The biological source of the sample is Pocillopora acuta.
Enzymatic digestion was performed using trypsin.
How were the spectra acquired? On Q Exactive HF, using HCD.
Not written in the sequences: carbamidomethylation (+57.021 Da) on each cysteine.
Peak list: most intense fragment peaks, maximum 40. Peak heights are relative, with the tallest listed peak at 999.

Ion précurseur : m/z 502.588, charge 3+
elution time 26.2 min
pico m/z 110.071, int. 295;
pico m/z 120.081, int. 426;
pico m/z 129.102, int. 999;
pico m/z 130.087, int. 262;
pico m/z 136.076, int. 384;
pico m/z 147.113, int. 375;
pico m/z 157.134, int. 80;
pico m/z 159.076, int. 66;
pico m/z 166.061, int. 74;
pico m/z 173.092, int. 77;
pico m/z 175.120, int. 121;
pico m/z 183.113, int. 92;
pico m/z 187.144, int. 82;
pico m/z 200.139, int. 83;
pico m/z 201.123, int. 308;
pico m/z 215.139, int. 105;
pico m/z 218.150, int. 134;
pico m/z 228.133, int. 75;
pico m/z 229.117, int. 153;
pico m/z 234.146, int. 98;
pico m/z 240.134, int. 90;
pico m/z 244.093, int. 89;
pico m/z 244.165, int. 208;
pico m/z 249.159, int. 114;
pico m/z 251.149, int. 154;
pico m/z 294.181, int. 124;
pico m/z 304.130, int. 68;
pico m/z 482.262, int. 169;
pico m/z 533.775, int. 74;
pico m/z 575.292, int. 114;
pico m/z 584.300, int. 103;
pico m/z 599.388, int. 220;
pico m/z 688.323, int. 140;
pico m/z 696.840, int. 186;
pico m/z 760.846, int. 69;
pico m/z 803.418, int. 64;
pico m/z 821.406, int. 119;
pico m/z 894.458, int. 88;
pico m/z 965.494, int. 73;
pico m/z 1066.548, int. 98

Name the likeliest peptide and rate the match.
INEAEKEMETLAK
Reliability: 0.99

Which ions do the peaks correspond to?
129.102 y1-H2O, 130.087 y1-NH3, 147.113 y1, 200.139 a2, 201.123 y2-NH3, 218.150 y2, 228.133 b2, 575.292 y10^2, 688.323 y12-NH3^2, 696.840 y12^2, 821.406 y7

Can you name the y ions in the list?
y1, y2, y7, y10 and y12.

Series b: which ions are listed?
b2.